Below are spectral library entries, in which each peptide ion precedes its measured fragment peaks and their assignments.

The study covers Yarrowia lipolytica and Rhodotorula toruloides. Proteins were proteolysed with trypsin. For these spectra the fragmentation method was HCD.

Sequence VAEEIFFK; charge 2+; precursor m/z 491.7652
110.071 2
120.080 3 imm(F)
129.102 3 y1-H2O
130.086 2 y1-NH3
136.075 2
143.118 46 a2
147.113 7 y1
171.113 36 b2
173.092 2 internal-AE-CO
178.320 1
201.087 4 internal-AE
233.128 2
259.093 4 internal-EE
261.123 3
276.169 3 y2-H2O
294.182 15 y2
300.156 3 b3
330.131 4 internal-AEE
354.166 3 internal-EEI-H2O
372.178 4 internal-EEI
390.167 6
429.200 2 b4
441.251 19 y3
442.236 2 y7^2+
443.214 4 internal-AEEI
477.306 1
501.236 2
519.249 3 internal-EEIF
554.335 11 y4
590.287 2
665.370 3 y5-H2O
666.318 2
683.378 22 y5
794.411 9 y6-H2O
812.280 1
812.421 100 y6
865.448 4 y7-H2O
868.523 1
883.303 1
883.459 97 y7
Reliability: 0.99

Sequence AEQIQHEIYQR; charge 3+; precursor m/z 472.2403
110.070 36 imm(H)
129.101 17
136.075 87 imm(Y)
147.112 16
155.081 15
166.060 13
173.091 50 a2
201.086 20 b2
207.112 95
235.116 37
306.154 21
423.216 28 y6^2+
437.710 15
466.241 19 y3
478.240 22 y7-H2O^2+
478.732 22 y7-NH3^2+
497.234 12
505.738 35
506.239 86
543.788 28 y8^2+
554.265 17
554.766 53
579.324 22 y4
589.787 13
590.286 65
598.812 56 y9-H2O^2+
599.304 87 y9-NH3^2+
607.817 27 y9^2+
620.363 15
634.360 42
654.821 15
663.333 22 y10-H2O^2+
671.817 37
672.334 26 y10^2+
708.366 27 y5
845.424 37 y6
873.410 74
874.413 100
973.486 20 y7
1011.472 12
Reliability: 0.99